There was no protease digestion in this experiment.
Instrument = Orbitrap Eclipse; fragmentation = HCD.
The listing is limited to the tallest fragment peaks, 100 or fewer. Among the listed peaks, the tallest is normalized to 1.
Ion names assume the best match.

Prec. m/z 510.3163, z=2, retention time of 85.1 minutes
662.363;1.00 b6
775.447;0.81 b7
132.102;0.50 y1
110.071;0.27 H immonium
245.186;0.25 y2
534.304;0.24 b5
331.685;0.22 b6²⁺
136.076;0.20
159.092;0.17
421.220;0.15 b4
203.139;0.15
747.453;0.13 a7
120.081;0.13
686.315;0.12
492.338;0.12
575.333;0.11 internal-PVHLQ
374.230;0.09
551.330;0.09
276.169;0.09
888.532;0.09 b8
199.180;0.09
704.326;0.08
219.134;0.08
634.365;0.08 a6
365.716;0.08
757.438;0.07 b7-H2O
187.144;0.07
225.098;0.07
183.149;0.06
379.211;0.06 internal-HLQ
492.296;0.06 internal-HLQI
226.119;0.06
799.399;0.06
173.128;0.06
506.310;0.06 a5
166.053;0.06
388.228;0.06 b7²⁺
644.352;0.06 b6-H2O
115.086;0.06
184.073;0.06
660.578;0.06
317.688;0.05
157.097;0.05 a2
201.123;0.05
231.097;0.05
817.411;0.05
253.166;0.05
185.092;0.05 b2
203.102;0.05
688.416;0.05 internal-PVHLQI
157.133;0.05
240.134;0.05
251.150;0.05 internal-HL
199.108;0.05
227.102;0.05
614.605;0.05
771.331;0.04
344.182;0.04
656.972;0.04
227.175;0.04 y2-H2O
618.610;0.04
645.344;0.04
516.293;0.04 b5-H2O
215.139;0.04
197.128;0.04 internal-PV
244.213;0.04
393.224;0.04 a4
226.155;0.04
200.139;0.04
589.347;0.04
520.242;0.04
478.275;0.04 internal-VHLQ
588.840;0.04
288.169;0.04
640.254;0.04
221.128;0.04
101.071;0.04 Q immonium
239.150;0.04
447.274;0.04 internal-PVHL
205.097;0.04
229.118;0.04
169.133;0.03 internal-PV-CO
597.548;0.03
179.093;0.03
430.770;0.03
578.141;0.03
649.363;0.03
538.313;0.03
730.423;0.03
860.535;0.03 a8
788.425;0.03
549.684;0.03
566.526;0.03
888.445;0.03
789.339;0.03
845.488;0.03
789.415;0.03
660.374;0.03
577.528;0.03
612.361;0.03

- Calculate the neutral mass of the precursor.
  With 1.00728 as the proton mass, (m/z − 1.00728) × 2 = 1018.618 Da.

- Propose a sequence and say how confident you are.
  SPVHLQILL [very high, 99%]

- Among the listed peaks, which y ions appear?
  y1 and y2.

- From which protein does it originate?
  Apolipoprotein L3 (APOL3, O95236), residues 92 to 100.

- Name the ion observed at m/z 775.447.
  Ion b7 is the peak at m/z 775.447: the first 7 residues (SPVHLQI), charge 1+.

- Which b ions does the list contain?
  b2, b4, b5, b6, b7 and b8.